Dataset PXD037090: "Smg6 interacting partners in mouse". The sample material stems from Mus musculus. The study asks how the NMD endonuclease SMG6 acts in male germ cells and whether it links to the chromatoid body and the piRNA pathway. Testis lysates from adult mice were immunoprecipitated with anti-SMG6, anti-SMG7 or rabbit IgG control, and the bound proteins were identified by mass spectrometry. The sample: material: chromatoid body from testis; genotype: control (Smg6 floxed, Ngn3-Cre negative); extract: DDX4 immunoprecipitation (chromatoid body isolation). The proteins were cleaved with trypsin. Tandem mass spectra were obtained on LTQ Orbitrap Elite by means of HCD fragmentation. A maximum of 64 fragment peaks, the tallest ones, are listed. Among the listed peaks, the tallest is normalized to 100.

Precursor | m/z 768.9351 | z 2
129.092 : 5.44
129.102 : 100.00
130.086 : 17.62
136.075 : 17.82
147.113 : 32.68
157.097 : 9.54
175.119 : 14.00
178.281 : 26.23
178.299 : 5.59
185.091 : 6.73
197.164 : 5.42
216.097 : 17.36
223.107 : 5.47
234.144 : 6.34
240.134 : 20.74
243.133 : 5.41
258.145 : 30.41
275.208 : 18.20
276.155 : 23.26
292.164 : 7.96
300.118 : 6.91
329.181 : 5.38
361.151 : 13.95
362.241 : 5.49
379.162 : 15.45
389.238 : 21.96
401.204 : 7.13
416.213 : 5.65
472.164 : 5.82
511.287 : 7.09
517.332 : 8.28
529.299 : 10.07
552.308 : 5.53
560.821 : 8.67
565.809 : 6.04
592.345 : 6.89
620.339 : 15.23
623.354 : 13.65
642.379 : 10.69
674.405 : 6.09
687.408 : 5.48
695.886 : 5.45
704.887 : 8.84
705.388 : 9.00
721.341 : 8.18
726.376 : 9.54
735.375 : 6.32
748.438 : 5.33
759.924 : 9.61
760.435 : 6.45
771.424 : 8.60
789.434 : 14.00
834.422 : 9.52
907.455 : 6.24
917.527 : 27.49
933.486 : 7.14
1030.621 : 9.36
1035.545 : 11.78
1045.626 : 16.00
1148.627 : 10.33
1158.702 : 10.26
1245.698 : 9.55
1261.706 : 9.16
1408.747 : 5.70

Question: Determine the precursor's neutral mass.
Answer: 1535.856 Da, i.e. (m/z − 1.00728) × 2.

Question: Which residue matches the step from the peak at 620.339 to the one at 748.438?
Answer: With a residue mass of 128.095, lysine (K) matches the gap of 128.099.

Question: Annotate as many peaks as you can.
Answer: 129.102 (y1-H2O), 147.113 (y1), 258.145 (y2-H2O), 917.527 (y8), 276.155 (y2), 389.238 (y3), 136.075 (Imm-Y), 130.086 (y1-NH3), 216.097 (int. SQ), 379.162 (int. YSQ), 620.339 (b5), 789.434 (y7), 361.151 (int. YSQ-H2O), 623.354 (y11^2), 1035.545 (b9), 1148.627 (b10), 759.924 (precursor-H2O^2), 1245.698 (y11), 1030.621 (y9), 1261.706 (b11), 705.388 (y12^2 M+1), 704.887 (y12^2), 771.424 (y7-H2O), 292.164 (b2), 401.204 (int. DATI), 592.345 (a5), 674.405 (y6), 565.809 (b10-H2O^2), 1408.747 (y12), 416.213 (int. KDAT), 695.886 (b12^2), 243.133 (int. LE), 329.181 (int. SQI), 748.438 (b6)

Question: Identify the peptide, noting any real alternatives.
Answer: KYSQIKDATILEK
Match probability: 99%